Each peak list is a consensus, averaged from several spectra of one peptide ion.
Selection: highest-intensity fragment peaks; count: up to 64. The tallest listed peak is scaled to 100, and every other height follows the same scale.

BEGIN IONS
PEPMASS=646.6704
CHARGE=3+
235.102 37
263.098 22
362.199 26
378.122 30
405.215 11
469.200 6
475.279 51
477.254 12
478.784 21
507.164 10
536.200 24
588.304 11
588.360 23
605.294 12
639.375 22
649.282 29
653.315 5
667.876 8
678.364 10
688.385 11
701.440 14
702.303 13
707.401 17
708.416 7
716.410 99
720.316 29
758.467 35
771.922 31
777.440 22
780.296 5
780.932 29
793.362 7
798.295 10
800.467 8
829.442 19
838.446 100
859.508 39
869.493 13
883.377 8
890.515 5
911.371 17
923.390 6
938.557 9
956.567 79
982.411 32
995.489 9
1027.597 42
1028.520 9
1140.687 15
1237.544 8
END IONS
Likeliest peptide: DFDEPGHLAPTGLILGGTK (firm)
Modifications: none; Chemical formula: C87H136N22O28; Monoisotopic mass: 1936.9894 Da; Explained intensity: 78%; Cleavages seen: 14 of 18; Protein: Profilin-1 (PRO1, P35081); Position in protein: 53-71; Protein's organism: Zea mays; Order taken from the database: D1-F2, G16-K19
Explained peaks: a2 = 235.102; b2 = 263.098; y4 = 362.199; b3 = 378.122; internal PGHL = 405.215; y5 = 475.279; y10++ = 478.784; b4 = 507.164; y6 = 588.360; y13++ = 639.375; y14++ = 667.876; y7 = 701.440; y15-H2O++ = 707.401; y15++ = 716.410; y8 = 758.467; y16-H2O++ = 771.922; b7-H2O = 780.296; y16++ = 780.932; b7 = 798.295; y17-H2O++ = 829.442; y17++ = 838.446; y9 = 859.508; a8 = 883.377; b8 = 911.371; y10-H2O = 938.557; y10 = 956.567; b9 = 982.411; y11 = 1027.597; y12 = 1140.687; b12 = 1237.544

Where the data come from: The sample was taken from Zea mays. Fragmentation was done with CID.